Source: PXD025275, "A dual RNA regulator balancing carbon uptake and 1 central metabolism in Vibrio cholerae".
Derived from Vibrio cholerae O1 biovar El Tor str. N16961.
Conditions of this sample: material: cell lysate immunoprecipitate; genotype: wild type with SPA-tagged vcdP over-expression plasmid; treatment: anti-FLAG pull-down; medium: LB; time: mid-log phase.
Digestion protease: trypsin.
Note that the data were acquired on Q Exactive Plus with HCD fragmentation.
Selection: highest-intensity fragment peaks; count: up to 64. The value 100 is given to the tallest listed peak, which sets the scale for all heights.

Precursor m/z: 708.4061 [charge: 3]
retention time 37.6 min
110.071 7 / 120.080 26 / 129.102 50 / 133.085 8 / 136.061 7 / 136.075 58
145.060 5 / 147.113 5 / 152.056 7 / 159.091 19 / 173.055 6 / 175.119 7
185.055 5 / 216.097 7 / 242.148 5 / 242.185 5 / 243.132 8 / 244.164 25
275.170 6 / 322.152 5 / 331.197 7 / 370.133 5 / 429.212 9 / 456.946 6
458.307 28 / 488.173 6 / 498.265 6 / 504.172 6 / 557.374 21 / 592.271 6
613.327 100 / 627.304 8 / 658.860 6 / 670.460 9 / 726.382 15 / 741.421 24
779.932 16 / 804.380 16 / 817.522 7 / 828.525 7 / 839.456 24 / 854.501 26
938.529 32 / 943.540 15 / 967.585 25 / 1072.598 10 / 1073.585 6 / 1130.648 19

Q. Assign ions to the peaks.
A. 175.119 (y1 +R), 458.307 (y4 +GII), 557.374 (y5 +V), 670.460 (y6 +I), 828.525 (y8 +SA), 943.540 (y9 +D), 1072.598 (y10 +E), 726.382 (b7), 839.456 (b8 +I), 938.529 (b9 +V)

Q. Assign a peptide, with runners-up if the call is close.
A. NGLKPSEIVIEDSAIVGIIR - high, 99%

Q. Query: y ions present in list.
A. y1, y4, y5, y6, y8, y9 and y10.